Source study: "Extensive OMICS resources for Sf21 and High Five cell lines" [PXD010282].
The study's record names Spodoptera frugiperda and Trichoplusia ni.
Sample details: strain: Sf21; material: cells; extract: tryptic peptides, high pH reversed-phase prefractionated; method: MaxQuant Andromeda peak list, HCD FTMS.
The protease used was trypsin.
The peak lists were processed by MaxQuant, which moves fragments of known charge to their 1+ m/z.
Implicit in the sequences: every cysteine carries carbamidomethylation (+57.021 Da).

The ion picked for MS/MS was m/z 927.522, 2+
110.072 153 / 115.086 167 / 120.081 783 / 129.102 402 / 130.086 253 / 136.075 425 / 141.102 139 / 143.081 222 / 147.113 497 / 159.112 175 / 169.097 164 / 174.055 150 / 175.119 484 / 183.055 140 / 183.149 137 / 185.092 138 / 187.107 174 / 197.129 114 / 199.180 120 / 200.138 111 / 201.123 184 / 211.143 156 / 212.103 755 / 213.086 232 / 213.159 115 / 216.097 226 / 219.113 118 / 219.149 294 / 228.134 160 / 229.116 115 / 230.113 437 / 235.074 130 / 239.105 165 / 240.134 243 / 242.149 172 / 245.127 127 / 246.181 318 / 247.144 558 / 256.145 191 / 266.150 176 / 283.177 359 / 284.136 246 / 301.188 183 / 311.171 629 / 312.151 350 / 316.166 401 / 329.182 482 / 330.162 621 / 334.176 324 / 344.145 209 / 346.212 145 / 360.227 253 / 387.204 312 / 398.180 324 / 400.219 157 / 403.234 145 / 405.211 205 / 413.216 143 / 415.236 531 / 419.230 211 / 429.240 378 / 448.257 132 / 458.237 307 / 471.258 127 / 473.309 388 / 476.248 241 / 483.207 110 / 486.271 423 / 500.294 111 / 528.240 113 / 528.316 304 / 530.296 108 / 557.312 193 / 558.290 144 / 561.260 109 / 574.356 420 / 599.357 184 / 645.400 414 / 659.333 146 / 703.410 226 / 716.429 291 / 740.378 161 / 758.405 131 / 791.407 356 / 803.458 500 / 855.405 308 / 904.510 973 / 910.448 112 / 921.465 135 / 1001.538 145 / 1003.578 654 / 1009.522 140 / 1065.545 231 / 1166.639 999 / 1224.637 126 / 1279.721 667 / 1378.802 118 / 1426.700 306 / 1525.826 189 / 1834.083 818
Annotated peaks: 147.11 (y1+), 246.18 (y2+), 473.31 (y4+), 574.36 (y5+), 645.40 (y6+), 716.43 (y7+), 803.46 (y8+), 904.51 (y9+), 1003.58 (y10+), 1166.64 (y11+), 1279.72 (y12+), 1378.80 (y13+), 143.08 (b2+), 230.11 (b3+), 329.18 (b4+), 476.25 (b5+), 129.10 (y1-H2O+), 130.09 (y1-NH3+), 212.10 (b3-H2O+), 311.17 (b4-H2O+), 458.24 (b5-H2O+), 557.31 (b6-H2O+), 115.09 (a2+), 301.19 (a4+), 448.26 (a5+), 316.17 (internal SVF-H2O), 334.18 (internal SVF), 346.21 (internal VFV), 360.23 (internal FVL), 400.22 (internal ATNI), 405.21 (internal ASVF), 120.08 (Imm-F), 136.08 (Imm-Y)
Possible peptides: {"AASVFVLYVTSAATNIVK": "99%"}
Mods: none
Molecular formula: C86H140N20O25
Intensity explained: 48%
Bond coverage: 15 of 17
Order taken from the database: N15-I16